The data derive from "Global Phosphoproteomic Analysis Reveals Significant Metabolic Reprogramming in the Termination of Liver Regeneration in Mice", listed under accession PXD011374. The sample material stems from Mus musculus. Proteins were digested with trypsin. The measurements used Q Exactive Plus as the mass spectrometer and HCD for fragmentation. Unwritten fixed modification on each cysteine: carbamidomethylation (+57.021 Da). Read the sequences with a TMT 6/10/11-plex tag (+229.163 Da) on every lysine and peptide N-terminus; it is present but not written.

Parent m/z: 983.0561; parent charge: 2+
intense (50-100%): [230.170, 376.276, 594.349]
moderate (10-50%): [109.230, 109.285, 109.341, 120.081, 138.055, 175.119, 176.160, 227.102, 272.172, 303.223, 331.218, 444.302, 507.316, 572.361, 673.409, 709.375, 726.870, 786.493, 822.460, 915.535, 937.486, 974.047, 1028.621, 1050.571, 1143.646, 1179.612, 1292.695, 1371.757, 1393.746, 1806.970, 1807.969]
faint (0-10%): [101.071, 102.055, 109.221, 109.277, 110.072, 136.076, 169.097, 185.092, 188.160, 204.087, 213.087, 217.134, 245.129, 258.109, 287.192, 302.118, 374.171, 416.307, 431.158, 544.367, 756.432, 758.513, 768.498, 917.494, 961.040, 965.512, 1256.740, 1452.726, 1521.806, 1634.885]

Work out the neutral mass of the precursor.
1964.098 Da, obtained as 2 × (m/z − 1.00728).

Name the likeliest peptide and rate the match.
TLQTLEIDLDSMK 99%

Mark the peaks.
101.071 (imm Q), 102.055 (imm E), 230.170 (whole tag), 303.223 (a1+), 331.218 (b1+), 376.276 (y1+), 416.307 (a2+), 444.302 (b2+), 507.316 (y2+), 544.367 (a3+), 572.361 (b3+), 594.349 (y3+), 673.409 (b4+), 709.375 (y4+), 786.493 (b5+), 822.460 (y5+), 915.535 (b6+), 937.486 (y6+), 974.047 (parent-H2O++), 1028.621 (b7+), 1050.571 (y7+), 1143.646 (b8+), 1179.612 (y8+), 1256.740 (b9+), 1292.695 (y9+), 1371.757 (b10+), 1393.746 (y10+), 1521.806 (y11+), 1634.885 (y12+)

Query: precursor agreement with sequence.
The calculated m/z equals 983.0526; accordingly, the error equals +3.6 ppm.

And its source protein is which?
Keratin, type I cytoskeletal 18 (Krt18, P05784), residues 295 to 307.

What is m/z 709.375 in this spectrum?
m/z 709.375 is due to y4+, that is, the last 4 residues (DSMK), charge 1+.

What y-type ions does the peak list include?
y1, y2, y3, y4, y5, y6, y7, y8, y9, y10, y11 and y12.